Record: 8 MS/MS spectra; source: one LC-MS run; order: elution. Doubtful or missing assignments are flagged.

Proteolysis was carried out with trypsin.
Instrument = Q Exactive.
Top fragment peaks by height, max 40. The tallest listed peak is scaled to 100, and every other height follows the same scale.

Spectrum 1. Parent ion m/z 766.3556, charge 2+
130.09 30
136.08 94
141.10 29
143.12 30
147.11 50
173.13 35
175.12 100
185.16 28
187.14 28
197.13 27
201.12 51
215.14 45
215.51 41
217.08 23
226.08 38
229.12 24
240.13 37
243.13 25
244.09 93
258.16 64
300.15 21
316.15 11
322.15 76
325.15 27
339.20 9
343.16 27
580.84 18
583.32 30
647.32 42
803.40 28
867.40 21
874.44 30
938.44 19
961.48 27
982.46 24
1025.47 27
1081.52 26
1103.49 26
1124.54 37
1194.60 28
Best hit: ENVYSAGYPLDM[+15.9949]R selected as M+1
Certainty: 0.99
Assignments: 175.12 (y1) | 136.08 (imm. Y) | 244.09 (b2) | 322.15 (y2) | 258.16 (y2-64) | 647.32 (y5) | 226.08 (b2-18) | 583.32 (y5-64) | 874.44 (y8-64) | 803.40 (y7-64) | 1025.47 (y9) | 343.16 (b3) | 325.15 (b3-18) | 961.48 (y9-64) | 867.40 (y7) | 938.44 (y8)

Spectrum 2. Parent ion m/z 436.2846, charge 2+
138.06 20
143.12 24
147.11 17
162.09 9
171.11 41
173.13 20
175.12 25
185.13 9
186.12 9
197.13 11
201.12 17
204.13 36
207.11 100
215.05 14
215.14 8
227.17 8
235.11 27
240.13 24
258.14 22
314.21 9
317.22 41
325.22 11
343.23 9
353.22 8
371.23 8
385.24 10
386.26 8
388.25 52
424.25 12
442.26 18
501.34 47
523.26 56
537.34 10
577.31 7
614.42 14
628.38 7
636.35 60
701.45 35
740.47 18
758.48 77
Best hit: LGSLIALGK
Certainty: 0.99
Assignments: 758.48 (y8) | 388.25 (y4) | 501.34 (y5) | 171.11 (b2) | 317.22 (y3) | 204.13 (y2) | 701.45 (y7) | 240.13 (b3-18) | 143.12 (a2) | 258.14 (b3) | 173.13 (internal SL-28) | 740.47 (y8-18) | 147.11 (y1) | 201.12 (internal SL) | 614.42 (y6) | 537.34 (b6-18) | 385.24 (internal SLIA) | 185.13 (internal IA) | 186.12 (y2-18) | 343.23 (a4) | 314.21 (internal SLI) | 227.17 (internal LI) | 371.23 (b4) | 353.22 (b4-18)

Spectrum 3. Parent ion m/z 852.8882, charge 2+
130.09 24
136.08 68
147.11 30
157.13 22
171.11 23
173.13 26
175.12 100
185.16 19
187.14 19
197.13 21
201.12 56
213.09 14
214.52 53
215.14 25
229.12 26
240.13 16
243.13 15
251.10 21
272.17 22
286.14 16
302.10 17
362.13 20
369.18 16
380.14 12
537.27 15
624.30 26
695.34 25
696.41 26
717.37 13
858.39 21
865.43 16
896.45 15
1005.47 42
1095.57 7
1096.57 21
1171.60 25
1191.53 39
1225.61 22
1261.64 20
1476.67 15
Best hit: VQ[+0.9840]N[+0.9840]GLGEFYASGDFAK
Certainty: 0.98
Assignments: 136.08 (imm. Y) | 201.12 (a2) | 1005.47 (y9) | 1191.53 (y11) | 147.11 (y1) | 624.30 (y6) | 229.12 (b2) | 695.34 (y7) | 130.09 (y1-17) | 858.39 (y8) | 302.10 (internal Q[+0.9840]N[+0.9840]G) | 286.14 (internal N[+0.9840]GL) | 537.27 (y5) | 1476.67 (y14)

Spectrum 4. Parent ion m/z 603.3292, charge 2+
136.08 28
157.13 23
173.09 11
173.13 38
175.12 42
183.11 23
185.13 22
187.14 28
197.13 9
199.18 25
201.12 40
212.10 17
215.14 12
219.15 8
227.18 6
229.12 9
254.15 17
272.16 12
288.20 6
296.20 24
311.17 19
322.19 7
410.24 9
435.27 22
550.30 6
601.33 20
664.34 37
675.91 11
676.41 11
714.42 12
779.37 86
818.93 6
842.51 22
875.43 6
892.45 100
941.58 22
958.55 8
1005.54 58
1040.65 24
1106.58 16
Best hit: VTIIDNN[+0.9840]LFR
Certainty: 0.95
Assignments: 892.45 (y7) | 779.37 (y6) | 1005.54 (y8) | 175.12 (y1) | 201.12 (b2) | 173.13 (a2) | 664.34 (y5) | 187.14 (internal TI-28) | 199.18 (internal II-28) | 296.20 (b3-18) | 183.11 (b2-18) | 435.27 (y3) | 1106.58 (y9) | 215.14 (internal TI) | 229.12 (internal ID) | 197.13 (internal TI-18) | 322.19 (y2) | 550.30 (y4) | 227.18 (internal II) | 875.43 (y7-17)

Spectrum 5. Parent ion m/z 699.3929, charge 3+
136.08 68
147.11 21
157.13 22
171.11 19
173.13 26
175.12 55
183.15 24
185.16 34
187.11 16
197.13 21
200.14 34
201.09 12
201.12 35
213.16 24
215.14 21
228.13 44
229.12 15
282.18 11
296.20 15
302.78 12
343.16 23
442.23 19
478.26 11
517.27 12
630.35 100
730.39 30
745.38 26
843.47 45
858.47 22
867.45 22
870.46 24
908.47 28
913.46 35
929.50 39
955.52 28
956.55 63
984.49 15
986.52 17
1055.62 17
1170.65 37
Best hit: TSSKLLPNNPLALDPLGTSR selected as M+2
Certainty: 0.90
Assignments: 630.35 (y6) | 175.12 (y1) | 929.50 (y9) | 955.52 (b9) | 745.38 (y7) | 858.47 (y8) | 478.26 (b9^2) | 282.18 (internal PLA)

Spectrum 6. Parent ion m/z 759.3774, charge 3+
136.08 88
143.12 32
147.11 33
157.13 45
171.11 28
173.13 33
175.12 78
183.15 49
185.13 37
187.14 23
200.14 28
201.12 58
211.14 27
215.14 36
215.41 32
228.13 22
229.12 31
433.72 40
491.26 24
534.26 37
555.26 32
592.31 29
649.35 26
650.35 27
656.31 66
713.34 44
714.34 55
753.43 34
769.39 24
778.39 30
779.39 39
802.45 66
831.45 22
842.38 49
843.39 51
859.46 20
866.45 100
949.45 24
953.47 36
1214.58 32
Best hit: AKGDLIM[+31.9898]MGIGGFSPLTGFM[+15.9949]GK
Certainty: 0.25
Close rivals: AKGDLIMM[+31.9898]GIGGFSPLTGFM[+15.9949]GK [0.15]
Assignments for the leading candidate: 866.45 (y8) | 656.31 (y6) | 802.45 (y8-64) | 433.72 (y8^2) | 953.47 (y9) | 147.11 (y1) | 555.26 (y5) | 1214.58 (y12) | 592.31 (y6-64) | 200.14 (b2) | 491.26 (y5-64) | 769.39 (y7) | 949.45 (b9) | 228.13 (internal GIG)

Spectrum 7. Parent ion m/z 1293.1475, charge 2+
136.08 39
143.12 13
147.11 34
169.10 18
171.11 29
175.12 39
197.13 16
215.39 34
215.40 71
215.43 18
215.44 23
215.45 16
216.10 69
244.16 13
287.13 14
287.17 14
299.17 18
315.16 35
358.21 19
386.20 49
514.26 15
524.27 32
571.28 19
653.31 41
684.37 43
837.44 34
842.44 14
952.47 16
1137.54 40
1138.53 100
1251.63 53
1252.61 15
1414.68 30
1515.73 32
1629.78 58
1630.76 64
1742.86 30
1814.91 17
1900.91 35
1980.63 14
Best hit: SGAVAQGLSAINTYIGEN[+0.9840]AIEDYVK selected as M+1
Certainty: 0.90
Assignments: 1138.53 (y10) | 216.10 (b3) | 1629.78 (y14) | 1251.63 (y11) | 386.20 (b5) | 684.37 (b8) | 653.31 (y5) | 136.08 (imm. Y) | 315.16 (b4) | 1900.91 (y17) | 837.44 (y7) | 147.11 (y1) | 524.27 (y4) | 1515.73 (y13) | 1742.86 (y15) | 1414.68 (y12) | 171.11 (internal AV) | 571.28 (b7) | 358.21 (a5) | 299.17 (internal VAQ) | 952.47 (y8) | 514.26 (b6) | 842.44 (b10) | 287.17 (a4) | 143.12 (internal AV-28)

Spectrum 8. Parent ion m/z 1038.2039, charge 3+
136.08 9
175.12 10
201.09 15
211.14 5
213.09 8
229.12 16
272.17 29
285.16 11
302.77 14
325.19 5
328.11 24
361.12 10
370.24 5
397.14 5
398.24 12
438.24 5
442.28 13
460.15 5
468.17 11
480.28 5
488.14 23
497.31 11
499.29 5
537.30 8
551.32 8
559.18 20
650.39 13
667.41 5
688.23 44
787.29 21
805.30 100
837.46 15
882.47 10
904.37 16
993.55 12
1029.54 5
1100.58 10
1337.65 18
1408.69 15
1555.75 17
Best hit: AEVKAPQSAFALQTIFADDNGVFTFGIPR selected as M+2
Certainty: 0.80
Close rivals: AEVKAPQSAFALQ[+0.9840]TIFADDNGVFTFGIPR selected as M+1 [0.10]
Assignments for the leading candidate: 272.17 (y2) | 1337.65 (y12) | 1555.75 (y14) | 201.09 (b2) | 837.46 (y7) | 1408.69 (y13) | 442.28 (y4) | 993.55 (y9) | 175.12 (y1) | 1100.58 (b11) | 882.47 (b9) | 1029.54 (b10) | 499.29 (b5)